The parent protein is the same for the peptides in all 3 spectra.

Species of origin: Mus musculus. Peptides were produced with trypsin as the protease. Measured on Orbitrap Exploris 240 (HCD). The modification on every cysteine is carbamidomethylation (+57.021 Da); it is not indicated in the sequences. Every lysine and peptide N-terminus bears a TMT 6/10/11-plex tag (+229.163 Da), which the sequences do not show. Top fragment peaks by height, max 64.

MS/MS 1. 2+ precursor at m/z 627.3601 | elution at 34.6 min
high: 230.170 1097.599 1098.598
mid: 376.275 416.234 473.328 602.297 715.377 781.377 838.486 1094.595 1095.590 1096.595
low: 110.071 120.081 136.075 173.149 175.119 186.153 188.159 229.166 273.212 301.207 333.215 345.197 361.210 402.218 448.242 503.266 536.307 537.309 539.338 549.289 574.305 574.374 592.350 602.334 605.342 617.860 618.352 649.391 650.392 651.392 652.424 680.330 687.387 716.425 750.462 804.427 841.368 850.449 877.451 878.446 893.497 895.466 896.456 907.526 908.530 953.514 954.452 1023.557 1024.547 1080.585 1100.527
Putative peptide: ADGELYK
Posterior probability: 98%
Fragment matches: 376.275 (y1), 539.338 (y2), 652.424 (y3), 838.486 (y5), 953.514 (y6), 301.207 (b1), 416.234 (b2), 602.297 (b4), 715.377 (b5), 878.446 (b6), 273.212 (a1), 574.305 (a4), 687.387 (a5), 850.449 (a6), 618.352 (precursor-H2O(2+)), 136.075 (immonium Y), 230.170 (cleaved tag)

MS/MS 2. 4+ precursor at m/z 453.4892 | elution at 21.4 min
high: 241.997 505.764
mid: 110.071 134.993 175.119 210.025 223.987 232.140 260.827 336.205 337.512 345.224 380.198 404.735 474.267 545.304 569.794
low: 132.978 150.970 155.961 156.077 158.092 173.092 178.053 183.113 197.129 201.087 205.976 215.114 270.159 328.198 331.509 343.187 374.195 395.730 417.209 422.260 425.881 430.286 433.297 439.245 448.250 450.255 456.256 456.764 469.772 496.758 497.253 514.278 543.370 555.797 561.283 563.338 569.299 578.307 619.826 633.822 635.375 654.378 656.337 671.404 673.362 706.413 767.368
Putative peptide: LRGDHSDQQAELGR
Posterior probability: 99%
Fragment matches: 175.119 (y1), 232.140 (y2), 345.224 (y3), 474.267 (y4), 545.304 (y5), 673.362 (y6), 671.404 (b4), 336.205 (b4(2+)), 404.735 (b5(2+)), 270.159 (b5(3+)), 448.250 (b6(2+)), 505.764 (b7(2+)), 337.512 (b7(3+)), 569.794 (b8(2+)), 380.198 (b8(3+)), 633.822 (b9(2+)), 158.092 (y1-NH3), 215.114 (y2-NH3), 328.198 (y3-NH3), 456.256 (y4-H2O), 656.337 (y6-NH3), 654.378 (b4-NH3), 395.730 (b5-H2O(2+)), 439.245 (b6-H2O(2+)), 496.758 (b7-H2O(2+)), 497.253 (b7-NH3(2+)), 561.283 (b8-NH3(2+)), 173.092 (internal AE-CO), 201.087 (internal AE), 110.071 (immonium H)

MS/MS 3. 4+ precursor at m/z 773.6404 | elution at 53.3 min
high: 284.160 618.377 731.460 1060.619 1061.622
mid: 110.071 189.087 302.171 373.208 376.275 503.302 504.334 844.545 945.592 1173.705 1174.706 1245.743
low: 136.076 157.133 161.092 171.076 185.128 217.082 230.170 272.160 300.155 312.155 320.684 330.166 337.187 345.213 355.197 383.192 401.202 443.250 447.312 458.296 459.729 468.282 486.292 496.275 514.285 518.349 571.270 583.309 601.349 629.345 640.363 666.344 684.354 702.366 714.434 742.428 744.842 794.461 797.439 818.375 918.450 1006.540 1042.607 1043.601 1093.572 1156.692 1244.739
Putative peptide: TTAHYDPDTQEFILHSPDFEAAK
Posterior probability: 99%
Fragment matches: 376.275 (y1), 447.312 (y2), 518.349 (y3), 794.461 (y5), 1006.540 (y7), 1093.572 (y8), 503.302 (b3), 640.363 (b4), 320.684 (b4(2+)), 918.450 (b6), 459.729 (b6(2+)), 744.842 (b11(2+)), 818.375 (b12(2+)), 110.071 (immonium H), 136.076 (immonium Y), 230.170 (cleaved tag)

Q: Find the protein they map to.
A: Peroxisomal acyl-coenzyme A oxidase 3 (Acox3, Q9EPL9).

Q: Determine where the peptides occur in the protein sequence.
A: TTAHYDPDTQEFILHSPDFEAAK (172-194), LRGDHSDQQAELGR (385-398), ADGELYK (658-664).

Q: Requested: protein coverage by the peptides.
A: 44 of 700 residues covered (6%).